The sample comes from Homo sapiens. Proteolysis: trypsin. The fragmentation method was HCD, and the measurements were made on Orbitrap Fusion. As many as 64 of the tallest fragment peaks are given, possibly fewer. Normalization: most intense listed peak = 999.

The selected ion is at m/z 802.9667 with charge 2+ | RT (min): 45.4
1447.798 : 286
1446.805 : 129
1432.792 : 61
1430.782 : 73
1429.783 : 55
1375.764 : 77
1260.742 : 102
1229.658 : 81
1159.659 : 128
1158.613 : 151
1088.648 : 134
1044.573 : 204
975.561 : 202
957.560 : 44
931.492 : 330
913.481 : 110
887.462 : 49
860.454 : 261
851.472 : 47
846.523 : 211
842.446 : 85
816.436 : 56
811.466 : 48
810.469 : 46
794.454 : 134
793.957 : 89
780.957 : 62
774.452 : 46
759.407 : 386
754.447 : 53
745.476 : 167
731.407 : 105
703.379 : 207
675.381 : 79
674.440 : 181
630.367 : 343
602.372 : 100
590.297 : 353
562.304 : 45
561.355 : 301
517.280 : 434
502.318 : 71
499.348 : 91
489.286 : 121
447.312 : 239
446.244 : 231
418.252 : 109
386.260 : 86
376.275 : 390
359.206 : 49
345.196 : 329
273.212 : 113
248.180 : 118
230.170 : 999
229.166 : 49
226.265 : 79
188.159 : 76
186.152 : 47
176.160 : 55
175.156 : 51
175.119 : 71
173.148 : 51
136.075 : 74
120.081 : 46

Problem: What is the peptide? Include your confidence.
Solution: (+229.16)-DTALETALNAK(+229.16)
Assignment confidence: firm, 99%

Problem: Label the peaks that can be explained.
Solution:
mz,ion
230.170,cleaved tag
345.196,b1
376.275,y1
418.252,a2
446.244,b2
447.312,y2
489.286,a3
517.280,b3
561.355,y3
602.372,a4
630.367,b4
674.440,y4
731.407,a5
745.476,y5
759.407,b5
793.957,parent-H2O++
794.454,parent-NH3++
842.446,b6-H2O
846.523,y6
860.454,b6
913.481,b7-H2O
931.492,b7
957.560,y7-H2O
975.561,y7
1044.573,b8
1088.648,y8
1158.613,b9
1229.658,b10
1260.742,y10

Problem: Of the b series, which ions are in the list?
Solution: b1, b2, b3, b4, b5, b6, b7, b8, b9 and b10.

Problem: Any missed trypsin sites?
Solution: Zero.